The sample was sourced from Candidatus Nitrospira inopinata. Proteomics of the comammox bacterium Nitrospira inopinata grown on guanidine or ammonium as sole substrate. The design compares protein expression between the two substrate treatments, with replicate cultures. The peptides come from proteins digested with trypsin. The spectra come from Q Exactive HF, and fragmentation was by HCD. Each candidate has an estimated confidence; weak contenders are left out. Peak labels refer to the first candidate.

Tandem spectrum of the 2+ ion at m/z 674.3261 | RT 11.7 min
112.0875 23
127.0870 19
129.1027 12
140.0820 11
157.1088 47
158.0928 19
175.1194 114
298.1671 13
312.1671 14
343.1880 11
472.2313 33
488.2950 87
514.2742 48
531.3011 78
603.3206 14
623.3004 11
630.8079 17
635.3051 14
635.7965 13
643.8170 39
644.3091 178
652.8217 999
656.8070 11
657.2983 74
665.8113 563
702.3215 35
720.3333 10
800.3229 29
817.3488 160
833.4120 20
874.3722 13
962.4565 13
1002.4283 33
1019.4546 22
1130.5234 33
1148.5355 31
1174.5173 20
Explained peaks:
R-NH3 immonium 112.0875
y1-H2O 157.1088
y1-NH3 158.0928
y1 175.1194
b2 343.1880
b3 472.2313
y4-NH3 514.2742
y4 531.3011
precursor-NH3++ 665.8113
b5 702.3215
b6-NH3 800.3229
b6 817.3488
b7 874.3722
b8 1002.4283
y9-NH3 1174.5173
Suggested sequence: RWETEDGQK(carb)R 0.90
Modifications: carbamylation on K9 | Molecular formula: C55H86N20O20 | Error: +3.6 ppm | Backbone bonds with an ion: 7 of 9 | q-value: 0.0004 | Protein: Single-stranded DNA-binding protein (ssb, A0A0S4KPH7) | Position in protein: 84-93 | Protein's organism: Candidatus Nitrospira | Observed mass: 1346.638 Da